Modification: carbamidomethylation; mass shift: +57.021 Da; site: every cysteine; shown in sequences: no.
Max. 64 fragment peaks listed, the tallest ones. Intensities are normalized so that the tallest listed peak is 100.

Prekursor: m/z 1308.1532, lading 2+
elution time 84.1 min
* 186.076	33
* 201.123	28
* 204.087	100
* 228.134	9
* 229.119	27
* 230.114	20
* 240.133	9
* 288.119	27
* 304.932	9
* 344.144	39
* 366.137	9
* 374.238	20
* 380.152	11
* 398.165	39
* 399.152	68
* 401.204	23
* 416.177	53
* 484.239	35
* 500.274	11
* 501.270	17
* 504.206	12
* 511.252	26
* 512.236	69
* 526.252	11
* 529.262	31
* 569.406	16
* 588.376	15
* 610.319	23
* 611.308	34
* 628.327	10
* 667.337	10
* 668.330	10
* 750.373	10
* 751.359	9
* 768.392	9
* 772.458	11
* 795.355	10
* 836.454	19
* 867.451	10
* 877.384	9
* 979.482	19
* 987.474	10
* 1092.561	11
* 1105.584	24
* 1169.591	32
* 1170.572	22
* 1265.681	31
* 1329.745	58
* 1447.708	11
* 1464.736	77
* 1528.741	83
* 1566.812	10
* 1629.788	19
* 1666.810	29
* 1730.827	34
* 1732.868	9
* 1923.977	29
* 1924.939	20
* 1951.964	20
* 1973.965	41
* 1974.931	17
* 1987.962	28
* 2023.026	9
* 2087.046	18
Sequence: QTADIVGTVTTPFDGFETM(ox)TLNLK (0.90)
PTMs: oxidation on M19
Chemical formula: C115H183N27O40S
Monoisotopic mass: 2614.2836 Da
Mass error: +3.1 ppm
Cleavages seen: 11 of 23
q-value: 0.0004
From protein: Uncharacterized protein (DPMN_105037, A0A9D4HGB3)
Position in protein: 323-346
Taxon: Dreissena polymorpha
Precursor neutral mass: 2614.292 Da
Residues whose order the peaks leave open: Q1-T2, A3-D4, G7-V9, P12-D14, G15-E17, T18-M19, T20-L21, N22-K24
Interpreted peaks: y3+ (374.238); y5+ (588.376); y7+ (836.454); y10+ (1169.591); y13+ (1528.741); y14+ (1629.788); y15+ (1730.827); y18+ (1987.962); y19+ (2087.046); b2+ (230.114); b4+ (416.177); b5+ (529.262); b6+ (628.327); y7-CH4SO+ (772.458); y10-CH4SO+ (1105.584); y13-CH4SO+ (1464.736); y18-CH4SO+ (1923.977); b4-H2O+ (398.165); b4-NH3+ (399.152); b5-H2O+ (511.252); b5-NH3+ (512.236); b6-H2O+ (610.319); b6-NH3+ (611.308); b7-H2O+ (667.337); b7-NH3+ (668.330); b8-H2O+ (768.392); b9-H2O+ (867.451); a5+ (501.270); internal TV (201.123); internal LN (228.134); internal DI (229.119); internal TAD (288.119); internal TADI (401.204)

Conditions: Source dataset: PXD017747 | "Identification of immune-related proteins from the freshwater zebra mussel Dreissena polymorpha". The biological material was derived from Dreissena polymorpha. The peptides come from proteins digested with trypsin. Source instrument: Q Exactive HF.